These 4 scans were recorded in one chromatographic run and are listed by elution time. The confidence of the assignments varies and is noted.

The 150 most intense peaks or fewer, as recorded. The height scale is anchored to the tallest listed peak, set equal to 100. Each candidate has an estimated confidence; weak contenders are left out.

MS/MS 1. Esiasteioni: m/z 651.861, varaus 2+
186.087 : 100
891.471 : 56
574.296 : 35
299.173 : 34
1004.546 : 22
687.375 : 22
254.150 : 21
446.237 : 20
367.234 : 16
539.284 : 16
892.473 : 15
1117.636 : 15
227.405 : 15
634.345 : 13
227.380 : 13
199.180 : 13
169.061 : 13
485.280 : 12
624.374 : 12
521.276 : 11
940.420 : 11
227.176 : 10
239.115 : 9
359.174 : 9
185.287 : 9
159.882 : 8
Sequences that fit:
#1 GQILGFIGANGAGK: 0.90
Peak assignments:
169.061  b2-NH3+
186.087  b2+
199.180  int IL-CO
227.176  int IL
299.173  b3+
446.237  y5+
574.296  y7+
687.375  y8+
891.471  y10+
892.473  y10+ M+1
1004.546  y11+
1117.636  y12+

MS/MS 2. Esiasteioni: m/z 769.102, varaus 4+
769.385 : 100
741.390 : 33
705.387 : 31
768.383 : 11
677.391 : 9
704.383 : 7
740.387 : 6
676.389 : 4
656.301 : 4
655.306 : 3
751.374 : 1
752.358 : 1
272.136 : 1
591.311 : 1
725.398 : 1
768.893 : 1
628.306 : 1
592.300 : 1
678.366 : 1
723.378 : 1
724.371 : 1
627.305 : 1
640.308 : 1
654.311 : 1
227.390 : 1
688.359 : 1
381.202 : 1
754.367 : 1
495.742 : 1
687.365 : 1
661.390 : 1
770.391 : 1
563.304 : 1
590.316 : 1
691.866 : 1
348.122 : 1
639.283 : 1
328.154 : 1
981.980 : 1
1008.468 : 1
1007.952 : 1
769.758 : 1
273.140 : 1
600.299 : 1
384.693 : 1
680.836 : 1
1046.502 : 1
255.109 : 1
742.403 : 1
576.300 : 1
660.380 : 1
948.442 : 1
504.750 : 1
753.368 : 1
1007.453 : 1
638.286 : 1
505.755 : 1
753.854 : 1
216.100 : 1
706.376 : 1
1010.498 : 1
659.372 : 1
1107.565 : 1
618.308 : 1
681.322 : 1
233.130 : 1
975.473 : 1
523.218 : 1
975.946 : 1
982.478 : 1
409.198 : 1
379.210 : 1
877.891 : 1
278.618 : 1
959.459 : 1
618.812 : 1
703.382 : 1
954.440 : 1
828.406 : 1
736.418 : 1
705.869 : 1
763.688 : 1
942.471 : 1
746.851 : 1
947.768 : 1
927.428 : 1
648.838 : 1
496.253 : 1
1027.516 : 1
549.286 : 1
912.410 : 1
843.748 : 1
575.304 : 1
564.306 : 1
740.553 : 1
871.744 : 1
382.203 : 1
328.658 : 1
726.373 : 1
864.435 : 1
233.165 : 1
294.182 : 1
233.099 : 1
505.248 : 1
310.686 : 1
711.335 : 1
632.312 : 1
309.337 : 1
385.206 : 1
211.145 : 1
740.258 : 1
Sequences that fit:
#1 TMDIGGDKELPYFDMPHEM[+15.9949]NPFLGFR: 0.50
#2 TMDIGGDKELPYFDM[+15.9949]PHEMNPFLGFR: 0.05
Positional isomers that this scan does not fully resolve.
Peak assignments, taking the likeliest candidate:
233.099  b2+
348.122  b3+
379.210  y3+
600.299  y10-CH4SO++
632.312  y10++
680.836  y11++
736.418  y6+
871.744  y22+++
947.768  y24+++
1007.453  y16++
1007.952  y16++ M+1

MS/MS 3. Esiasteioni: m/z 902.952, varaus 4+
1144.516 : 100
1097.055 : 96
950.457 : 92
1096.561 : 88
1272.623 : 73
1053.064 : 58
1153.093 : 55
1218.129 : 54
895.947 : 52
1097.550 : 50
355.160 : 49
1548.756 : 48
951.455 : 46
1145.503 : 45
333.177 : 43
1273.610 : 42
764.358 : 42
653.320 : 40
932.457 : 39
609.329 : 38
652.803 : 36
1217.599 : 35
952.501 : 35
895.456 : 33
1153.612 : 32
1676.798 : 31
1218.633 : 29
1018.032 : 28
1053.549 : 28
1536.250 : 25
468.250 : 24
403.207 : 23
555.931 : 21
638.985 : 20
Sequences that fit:
#1 VSANGKEYTPQEISAMILQYLKGYAEDYLGEK: 0.90
Peak assignments:
333.177  y3+
355.160  b4-NH3+
609.329  y5+
652.803  b12++
895.456  y15++
932.457  b9-H2O+
950.457  b9+
951.455  b9+ M+1
1096.561  y19++
1097.055  y19++ M+1
1097.550  y19++ M+2
1144.516  y10+
1153.093  y20++
1217.599  y21++
1272.623  y11+
1548.756  y13+
1676.798  y14+

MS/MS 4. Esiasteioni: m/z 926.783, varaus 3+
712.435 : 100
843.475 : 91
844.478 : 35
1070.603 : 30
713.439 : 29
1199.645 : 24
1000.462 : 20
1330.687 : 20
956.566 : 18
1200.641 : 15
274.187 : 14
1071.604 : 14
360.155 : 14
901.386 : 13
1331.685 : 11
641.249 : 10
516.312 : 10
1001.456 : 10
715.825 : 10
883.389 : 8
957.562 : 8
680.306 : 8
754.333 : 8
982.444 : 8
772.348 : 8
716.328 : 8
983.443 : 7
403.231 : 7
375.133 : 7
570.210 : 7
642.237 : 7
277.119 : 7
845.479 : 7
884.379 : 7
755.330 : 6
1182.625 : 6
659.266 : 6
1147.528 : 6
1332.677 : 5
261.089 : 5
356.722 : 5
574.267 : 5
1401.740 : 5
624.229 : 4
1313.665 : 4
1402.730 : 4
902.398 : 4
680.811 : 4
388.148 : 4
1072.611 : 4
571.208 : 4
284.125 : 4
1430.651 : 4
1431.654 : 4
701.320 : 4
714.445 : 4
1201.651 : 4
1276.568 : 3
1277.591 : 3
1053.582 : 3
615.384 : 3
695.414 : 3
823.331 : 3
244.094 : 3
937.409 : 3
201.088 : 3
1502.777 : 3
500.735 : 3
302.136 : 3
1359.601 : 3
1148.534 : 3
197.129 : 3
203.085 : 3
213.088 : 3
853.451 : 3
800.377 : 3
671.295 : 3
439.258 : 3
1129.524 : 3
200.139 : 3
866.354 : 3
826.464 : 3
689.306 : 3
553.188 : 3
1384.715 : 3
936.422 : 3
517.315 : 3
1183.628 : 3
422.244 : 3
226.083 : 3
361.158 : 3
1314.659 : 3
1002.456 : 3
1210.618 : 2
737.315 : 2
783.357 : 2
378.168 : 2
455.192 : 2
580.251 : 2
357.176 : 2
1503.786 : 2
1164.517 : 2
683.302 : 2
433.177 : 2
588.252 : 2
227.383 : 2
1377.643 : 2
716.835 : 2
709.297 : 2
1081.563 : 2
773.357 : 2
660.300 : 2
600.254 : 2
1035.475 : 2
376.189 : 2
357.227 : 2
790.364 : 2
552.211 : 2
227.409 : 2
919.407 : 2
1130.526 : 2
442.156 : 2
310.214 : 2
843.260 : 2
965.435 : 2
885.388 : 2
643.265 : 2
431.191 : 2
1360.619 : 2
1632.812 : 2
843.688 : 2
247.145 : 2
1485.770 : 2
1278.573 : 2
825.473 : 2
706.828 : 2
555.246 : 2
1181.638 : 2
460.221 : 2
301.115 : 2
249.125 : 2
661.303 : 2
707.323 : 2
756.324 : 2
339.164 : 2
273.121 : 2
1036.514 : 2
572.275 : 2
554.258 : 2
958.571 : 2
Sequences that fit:
#1 EATGNDALEVFETAMENIMPVLEVR: 0.99
Peak assignments:
197.129  int PV
201.088  b2+
203.085  int AM
226.083  int EN-H2O
244.094  int EN
247.145  int VF
249.125  int FE-CO
261.089  int ME
273.121  int TGN
274.187  y2+
277.119  int FE
284.125  b3-H2O+
301.115  int NDA
302.136  b3+
310.214  int PVL
339.164  int ENI-H2O
356.722  y6++
357.176  int ENI
357.227  y6++ M+1
360.155  int FET-H2O
361.158  int FET-H2O M+1
375.133  int MEN
376.189  int EVF
378.168  int FET
388.148  int TGND
403.231  y3+
422.244  y7++
433.177  int ETAM
439.258  int PVLE
455.192  b5-H2O+
516.312  y4+
517.315  y4+ M+1
570.210  b6-H2O+
571.208  b6-H2O+ M+1
615.384  y5+
641.249  b7-H2O+
642.237  b7-NH3+
659.266  b7+
695.414  y6-NH3+
712.435  y6+
713.439  y6+ M+1
714.445  y6+ M+2
754.333  b8-H2O+
755.330  b8-H2O+ M+1
772.348  b8+
773.357  b8+ M+1
825.473  y7-H2O+
843.475  y7+
844.478  y7+ M+1
845.479  y7+ M+2
883.389  b9-H2O+
901.386  b9+
902.398  b9+ M+1
956.566  y8+
957.562  y8+ M+1
958.571  y8+ M+2
982.444  b10-H2O+
983.443  b10-H2O+ M+1
1000.462  b10+
1053.582  y9-NH3+
1070.603  y9+
1071.604  y9+ M+1
1072.611  y9+ M+2
1129.524  b11-H2O+
1130.526  b11-H2O+ M+1
1147.528  b11+
1148.534  b11+ M+1
1181.638  y10-H2O+
1182.625  y10-NH3+
1183.628  y10-NH3+ M+1
1199.645  y10+
1200.641  y10+ M+1
1201.651  y10+ M+2
1276.568  b12+
1313.665  y11-NH3+
1314.659  y11-NH3+ M+1
1330.687  y11+
1331.685  y11+ M+1
1332.677  y11+ M+2
1359.601  b13-H2O+
1384.715  y12-NH3+
1401.740  y12+
1430.651  b14-H2O+
1431.654  b14-H2O+ M+1
1502.777  y13+
1503.786  y13+ M+1

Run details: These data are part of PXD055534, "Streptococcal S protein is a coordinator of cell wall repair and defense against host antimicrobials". The sample comes from Streptococcus pneumoniae D39. Experimental condition: strain: D39; material: cell lysate; medium: C+Y medium; time: exponential phase (OD600 0.2); extract: GFP-Trap pull-down. Protein cleavage by trypsin. Acquired on Orbitrap Exploris 480.